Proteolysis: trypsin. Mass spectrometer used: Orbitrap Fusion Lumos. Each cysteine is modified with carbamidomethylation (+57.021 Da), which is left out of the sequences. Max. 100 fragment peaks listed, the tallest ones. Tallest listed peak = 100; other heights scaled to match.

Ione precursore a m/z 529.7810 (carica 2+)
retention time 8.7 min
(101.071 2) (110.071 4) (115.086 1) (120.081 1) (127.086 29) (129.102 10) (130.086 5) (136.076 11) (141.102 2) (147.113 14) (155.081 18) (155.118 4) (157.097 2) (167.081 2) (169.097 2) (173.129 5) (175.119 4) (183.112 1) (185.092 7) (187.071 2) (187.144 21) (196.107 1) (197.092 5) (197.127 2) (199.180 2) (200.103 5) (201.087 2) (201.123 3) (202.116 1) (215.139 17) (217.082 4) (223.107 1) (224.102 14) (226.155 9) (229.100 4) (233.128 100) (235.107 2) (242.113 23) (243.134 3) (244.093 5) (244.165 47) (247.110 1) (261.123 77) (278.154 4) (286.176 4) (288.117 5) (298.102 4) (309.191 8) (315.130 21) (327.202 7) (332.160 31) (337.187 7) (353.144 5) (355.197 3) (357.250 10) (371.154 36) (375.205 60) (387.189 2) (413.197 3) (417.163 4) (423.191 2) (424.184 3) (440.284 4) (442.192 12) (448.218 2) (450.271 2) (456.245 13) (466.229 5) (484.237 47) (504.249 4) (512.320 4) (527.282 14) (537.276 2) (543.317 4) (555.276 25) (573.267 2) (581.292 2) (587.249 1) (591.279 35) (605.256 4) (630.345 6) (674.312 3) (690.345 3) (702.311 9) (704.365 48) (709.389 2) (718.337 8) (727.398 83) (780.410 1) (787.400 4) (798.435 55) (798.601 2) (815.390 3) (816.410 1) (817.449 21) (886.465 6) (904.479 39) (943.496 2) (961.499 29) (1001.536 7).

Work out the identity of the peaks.
- 147.113: y1 +K
- 278.154: y2 +M
- 375.205: y3 +P
- 504.249: y4 +E
- 591.279: y5 +S
- 704.365: y6 +L
- 817.449: y7 +L
- 904.479: y8 +S
- 1001.536: y9 +P
- 155.081: b2 +GP
- 242.113: b3 +S
- 355.197: b4 +L
- 129.102: y1-H2O
- 130.086: y1-NH3
- 573.267: y5-H2O
- 886.465: y8-H2O
- 224.102: b3-H2O
- 337.187: b4-H2O
- 450.271: b5-H2O
- 127.086: a2
- 327.202: a4

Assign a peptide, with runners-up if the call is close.
GPSLLSEPMK (secure)

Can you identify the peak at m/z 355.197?
m/z 355.197 is identified as b4, representing the first 4 residues (GPSL), charge 1+.

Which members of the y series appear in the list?
y1, y2, y3, y4, y5, y6, y7, y8 and y9.

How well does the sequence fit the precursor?
Error in ppm: -0.3 (calculated m/z 529.7812).